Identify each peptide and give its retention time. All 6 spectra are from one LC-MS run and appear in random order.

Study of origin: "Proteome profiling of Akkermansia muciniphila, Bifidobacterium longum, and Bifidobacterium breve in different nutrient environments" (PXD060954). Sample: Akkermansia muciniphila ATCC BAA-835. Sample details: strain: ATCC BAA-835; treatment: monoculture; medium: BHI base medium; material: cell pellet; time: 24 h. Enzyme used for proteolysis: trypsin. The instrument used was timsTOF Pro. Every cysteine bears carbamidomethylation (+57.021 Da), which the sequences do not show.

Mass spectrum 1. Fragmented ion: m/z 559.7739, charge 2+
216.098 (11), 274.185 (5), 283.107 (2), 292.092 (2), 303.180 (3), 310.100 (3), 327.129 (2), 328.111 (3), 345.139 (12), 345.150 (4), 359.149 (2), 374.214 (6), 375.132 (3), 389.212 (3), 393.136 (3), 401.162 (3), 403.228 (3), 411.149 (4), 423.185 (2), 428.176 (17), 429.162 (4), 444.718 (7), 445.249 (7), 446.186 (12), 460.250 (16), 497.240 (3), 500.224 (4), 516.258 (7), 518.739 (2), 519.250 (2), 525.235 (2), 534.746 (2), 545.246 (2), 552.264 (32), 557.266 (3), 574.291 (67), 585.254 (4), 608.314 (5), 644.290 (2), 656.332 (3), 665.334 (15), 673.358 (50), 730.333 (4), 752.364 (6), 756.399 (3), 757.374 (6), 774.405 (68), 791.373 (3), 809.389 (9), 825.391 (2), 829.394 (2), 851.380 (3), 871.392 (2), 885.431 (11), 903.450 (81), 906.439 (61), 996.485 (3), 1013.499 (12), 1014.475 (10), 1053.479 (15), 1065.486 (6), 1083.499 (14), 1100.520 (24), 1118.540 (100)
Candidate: SQETVNGEVR [0.99]
Annotated peaks:
b2: 216.10
y2: 274.19
b3-H2O: 327.13
b3-NH3: 328.11
b3: 345.14
y3: 403.23
b4-H2O: 428.18
b4-NH3: 429.16
b4: 446.19
y4: 460.25
y9^2+: 516.26
y5-NH3: 557.27
y5: 574.29
y6-NH3: 656.33
y6: 673.36
y7-H2O: 756.40
y7-NH3: 757.37
y7: 774.41
y8-H2O: 885.43
y8: 903.45
y9-H2O: 1013.50
y9-NH3: 1014.48
precursor: 1118.54
tR = 7.4 min

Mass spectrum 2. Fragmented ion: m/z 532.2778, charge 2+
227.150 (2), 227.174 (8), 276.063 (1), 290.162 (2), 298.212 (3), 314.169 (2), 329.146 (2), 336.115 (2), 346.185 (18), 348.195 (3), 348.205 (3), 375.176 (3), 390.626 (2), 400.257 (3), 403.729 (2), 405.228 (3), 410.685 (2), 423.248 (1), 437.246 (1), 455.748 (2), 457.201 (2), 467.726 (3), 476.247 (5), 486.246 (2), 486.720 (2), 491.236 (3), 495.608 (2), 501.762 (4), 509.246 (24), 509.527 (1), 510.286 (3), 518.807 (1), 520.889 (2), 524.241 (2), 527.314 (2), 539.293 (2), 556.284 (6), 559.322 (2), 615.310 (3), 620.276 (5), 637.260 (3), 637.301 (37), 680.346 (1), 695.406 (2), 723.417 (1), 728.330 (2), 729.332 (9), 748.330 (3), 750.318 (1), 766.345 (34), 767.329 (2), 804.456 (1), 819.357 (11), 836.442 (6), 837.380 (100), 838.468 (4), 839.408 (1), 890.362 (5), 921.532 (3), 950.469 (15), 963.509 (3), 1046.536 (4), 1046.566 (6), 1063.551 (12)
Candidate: LLAEQYGNR [0.99]
Annotated peaks:
b2: 227.17
b3: 298.21
internal LAE: 314.17
internal AEQ: 329.15
y3: 346.19
y7-NH3^2+: 410.69
y4-H2O: 491.24
y4: 509.25
y5-NH3: 620.28
y5: 637.30
y6-H2O: 748.33
y6: 766.35
y7: 837.38
y8: 950.47
precursor: 1063.55
tR = 10.6 min

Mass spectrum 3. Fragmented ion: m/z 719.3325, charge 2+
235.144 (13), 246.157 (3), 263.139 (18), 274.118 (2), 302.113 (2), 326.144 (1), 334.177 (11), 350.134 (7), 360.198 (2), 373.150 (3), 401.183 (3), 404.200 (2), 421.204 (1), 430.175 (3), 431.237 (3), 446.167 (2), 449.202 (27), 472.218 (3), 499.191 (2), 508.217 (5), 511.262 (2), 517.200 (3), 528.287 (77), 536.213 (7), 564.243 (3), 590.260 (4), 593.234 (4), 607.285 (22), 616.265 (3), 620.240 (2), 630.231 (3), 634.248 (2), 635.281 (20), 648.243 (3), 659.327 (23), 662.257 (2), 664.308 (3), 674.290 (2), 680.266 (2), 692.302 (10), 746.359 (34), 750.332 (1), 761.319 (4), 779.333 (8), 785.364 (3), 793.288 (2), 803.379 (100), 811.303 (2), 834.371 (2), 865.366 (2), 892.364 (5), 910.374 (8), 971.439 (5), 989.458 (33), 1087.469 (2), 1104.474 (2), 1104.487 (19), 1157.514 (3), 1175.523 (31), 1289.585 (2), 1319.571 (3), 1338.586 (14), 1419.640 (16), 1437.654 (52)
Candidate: VYADWGSMPANAR [0.99]
Annotated peaks:
a2: 235.14
y2: 246.16
b2: 263.14
internal DW-CO: 274.12
internal DW: 302.11
b3: 334.18
internal YAD: 350.13
y3: 360.20
internal ADW: 373.15
a4: 421.20
y4: 431.24
internal DWGS: 446.17
b4: 449.20
y5-NH3: 511.26
y5: 528.29
internal YADW: 536.21
a5: 607.29
b5: 635.28
y6: 659.33
a6: 664.31
b6-H2O: 674.29
b6: 692.30
y7: 746.36
b7-H2O: 761.32
b7: 779.33
y8-H2O: 785.36
y8: 803.38
b8-H2O: 892.36
b8: 910.37
y9: 989.46
y10-NH3: 1087.47
y10: 1104.49
y11-H2O: 1157.51
y11: 1175.52
y12: 1338.59
precursor: 1437.65
tR = 15.3 min

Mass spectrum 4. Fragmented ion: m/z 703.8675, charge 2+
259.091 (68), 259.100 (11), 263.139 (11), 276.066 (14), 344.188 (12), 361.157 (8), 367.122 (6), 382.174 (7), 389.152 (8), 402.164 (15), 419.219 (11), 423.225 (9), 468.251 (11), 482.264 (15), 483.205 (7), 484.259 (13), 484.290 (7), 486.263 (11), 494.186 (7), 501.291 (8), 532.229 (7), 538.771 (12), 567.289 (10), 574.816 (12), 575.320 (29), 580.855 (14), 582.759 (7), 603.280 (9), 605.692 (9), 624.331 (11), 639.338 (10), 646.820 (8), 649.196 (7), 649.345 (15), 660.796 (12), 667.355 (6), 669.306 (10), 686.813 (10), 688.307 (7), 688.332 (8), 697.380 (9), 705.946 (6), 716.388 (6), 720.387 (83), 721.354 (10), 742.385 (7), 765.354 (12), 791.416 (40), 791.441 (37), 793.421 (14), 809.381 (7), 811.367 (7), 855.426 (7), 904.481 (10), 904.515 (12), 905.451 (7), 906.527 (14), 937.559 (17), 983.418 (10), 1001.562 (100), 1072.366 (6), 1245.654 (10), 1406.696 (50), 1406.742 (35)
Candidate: EEFPIAAEIM(ox)LK [0.90]
Annotated peaks:
b2: 259.09
y9^2+: 501.29
y10^2+: 574.82
y11^2+: 639.34
y5: 649.35
y6: 720.39
y7: 791.44
y8: 904.52
y9-CH4SO: 937.56
y9: 1001.56
tR = 21.7 min

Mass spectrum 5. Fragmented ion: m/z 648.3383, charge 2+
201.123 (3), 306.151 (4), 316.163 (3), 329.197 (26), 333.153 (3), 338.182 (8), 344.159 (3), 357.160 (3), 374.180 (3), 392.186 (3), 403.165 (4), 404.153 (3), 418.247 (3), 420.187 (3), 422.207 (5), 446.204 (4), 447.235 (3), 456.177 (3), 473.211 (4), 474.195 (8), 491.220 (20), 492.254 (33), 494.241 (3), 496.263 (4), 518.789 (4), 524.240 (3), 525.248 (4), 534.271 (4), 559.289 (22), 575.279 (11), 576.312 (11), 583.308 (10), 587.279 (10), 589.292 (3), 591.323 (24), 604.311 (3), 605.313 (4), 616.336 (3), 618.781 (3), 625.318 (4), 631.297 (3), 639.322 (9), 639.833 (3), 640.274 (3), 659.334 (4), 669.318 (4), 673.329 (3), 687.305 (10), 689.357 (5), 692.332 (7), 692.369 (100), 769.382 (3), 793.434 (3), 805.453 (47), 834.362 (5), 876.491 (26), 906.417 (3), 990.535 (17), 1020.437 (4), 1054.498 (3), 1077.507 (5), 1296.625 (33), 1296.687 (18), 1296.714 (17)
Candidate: GTFNAITVYPGR [0.99]
Annotated peaks:
internal TV: 201.12
y3: 329.20
internal FNA: 333.15
b4-NH3: 403.17
b4: 420.19
b5-H2O: 473.21
b5-NH3: 474.20
b5: 491.22
y4: 492.25
a6: 576.31
b6-NH3: 587.28
y5: 591.32
b6: 604.31
precursor-NH3^2+: 639.83
y6: 692.37
y7: 805.45
y8: 876.49
y9: 990.54
tR = 17.1 min

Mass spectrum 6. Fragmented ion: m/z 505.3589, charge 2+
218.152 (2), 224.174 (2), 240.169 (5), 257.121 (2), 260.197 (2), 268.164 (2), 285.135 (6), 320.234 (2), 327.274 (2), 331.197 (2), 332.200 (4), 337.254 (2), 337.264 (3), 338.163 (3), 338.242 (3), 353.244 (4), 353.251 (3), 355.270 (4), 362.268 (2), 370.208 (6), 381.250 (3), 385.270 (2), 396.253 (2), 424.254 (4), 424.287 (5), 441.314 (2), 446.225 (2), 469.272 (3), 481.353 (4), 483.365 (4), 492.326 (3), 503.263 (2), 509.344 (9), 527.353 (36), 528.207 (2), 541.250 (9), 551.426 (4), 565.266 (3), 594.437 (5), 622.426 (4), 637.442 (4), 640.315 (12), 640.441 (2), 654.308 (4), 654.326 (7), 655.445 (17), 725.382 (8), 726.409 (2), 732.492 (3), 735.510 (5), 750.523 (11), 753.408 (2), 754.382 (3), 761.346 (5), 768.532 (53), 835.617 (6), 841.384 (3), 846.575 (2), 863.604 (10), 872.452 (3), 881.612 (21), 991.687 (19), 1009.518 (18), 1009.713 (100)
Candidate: KILKPGILK [0.99]
Annotated peaks:
b2-H2O: 224.17
y2: 260.20
internal PGI: 268.16
a3: 327.27
b3-H2O: 337.26
b3-NH3: 338.24
b3: 355.27
internal PGIL: 381.25
y8^2+: 441.31
b4: 483.37
y5: 527.35
b6: 637.44
y6: 655.45
b7: 750.52
y7: 768.53
b8-NH3: 846.58
b8: 863.60
y8: 881.61
precursor: 1009.71
tR = 11.1 min